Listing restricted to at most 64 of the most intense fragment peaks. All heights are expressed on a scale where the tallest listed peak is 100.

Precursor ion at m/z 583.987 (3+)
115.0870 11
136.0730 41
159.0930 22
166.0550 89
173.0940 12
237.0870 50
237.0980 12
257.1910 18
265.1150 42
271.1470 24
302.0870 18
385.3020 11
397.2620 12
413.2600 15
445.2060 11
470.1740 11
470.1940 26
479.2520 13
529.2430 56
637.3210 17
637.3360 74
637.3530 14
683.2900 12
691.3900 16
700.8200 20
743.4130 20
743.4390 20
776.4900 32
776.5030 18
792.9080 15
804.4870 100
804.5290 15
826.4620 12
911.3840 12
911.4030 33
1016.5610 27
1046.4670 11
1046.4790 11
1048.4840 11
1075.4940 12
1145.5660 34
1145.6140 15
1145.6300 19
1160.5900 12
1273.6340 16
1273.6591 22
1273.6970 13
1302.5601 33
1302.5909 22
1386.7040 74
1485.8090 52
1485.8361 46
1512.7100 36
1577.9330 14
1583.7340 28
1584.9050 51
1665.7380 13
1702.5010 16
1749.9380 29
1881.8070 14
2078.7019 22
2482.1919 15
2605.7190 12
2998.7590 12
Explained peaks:
166.06  y1
1386.70  y12
691.39  b6
804.49  b7
1016.56  b9
1145.61  b10
1273.66  b11
637.34  b11^2
1485.81  b13
743.41  b13^2
1584.91  b14
776.49  a7
1749.94  p
Hits:
1. IIHRNGIPDEQIVVM[Oxidation] | 0.99
Monoisotopic mass: 1748.9243 Da | Explained intensity: 37% | Bonds covered: 8 of 14 | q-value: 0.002 | Protein's organism: Homo sapiens | Precursor neutral mass: 1748.939 Da | Stretches of unproven order: I1-H3, R4-G6, P8-D9, I12-V13

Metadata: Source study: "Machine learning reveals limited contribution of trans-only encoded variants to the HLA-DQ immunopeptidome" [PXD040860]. The sample derives from Homo sapiens. Experimental condition: run type: fraction series; material: HLA-homozygous B lymphoblastoid cells; medium: RPMI with 15% fetal bovine serum and sodium pyruvate; extract: HLA-DQ-bound peptides (SPVL3 antibody affinity eluate); fraction: RP-HPLC fraction 21. The analysis was done without digesting the sample with a protease. Instrument for these spectra: TripleTOF 5600.